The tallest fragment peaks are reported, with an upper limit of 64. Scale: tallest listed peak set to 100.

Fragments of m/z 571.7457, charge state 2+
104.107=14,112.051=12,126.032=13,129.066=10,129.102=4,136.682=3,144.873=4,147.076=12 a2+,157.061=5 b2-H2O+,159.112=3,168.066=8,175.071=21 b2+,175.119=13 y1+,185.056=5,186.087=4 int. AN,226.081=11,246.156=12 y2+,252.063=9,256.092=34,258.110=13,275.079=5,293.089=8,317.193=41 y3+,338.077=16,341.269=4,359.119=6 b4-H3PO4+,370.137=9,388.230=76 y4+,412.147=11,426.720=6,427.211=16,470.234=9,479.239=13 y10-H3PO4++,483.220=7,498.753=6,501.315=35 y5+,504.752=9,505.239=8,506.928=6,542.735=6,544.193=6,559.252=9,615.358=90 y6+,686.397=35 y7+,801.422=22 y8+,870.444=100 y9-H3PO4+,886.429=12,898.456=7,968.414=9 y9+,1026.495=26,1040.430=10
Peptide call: SSS[+79.9663]DANLAAAR [98%]
PTMs: phosphorylation on S3
Formula: C41H72N15O21P
Precursor error: +0.3 ppm
Explained intensity: 59%
Cleavages seen: 9 of 10
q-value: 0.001
Protein: Protein phosphatase 1 regulatory subunit 16A-like (A0A913WRA7)
Protein positions: 589-599
Organism: Exaiptasia diaphana
Measured neutral mass: 1141.477 Da
Order taken from the database: none

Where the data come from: Sample: Exaiptasia diaphana. The sample: material: whole anemones; extract: TiO2 phosphopeptide enrichment after high pH fractionation. Peptides were generated by digestion with trypsin. Fragments with a clear isotope pattern were recalculated as singly charged ions.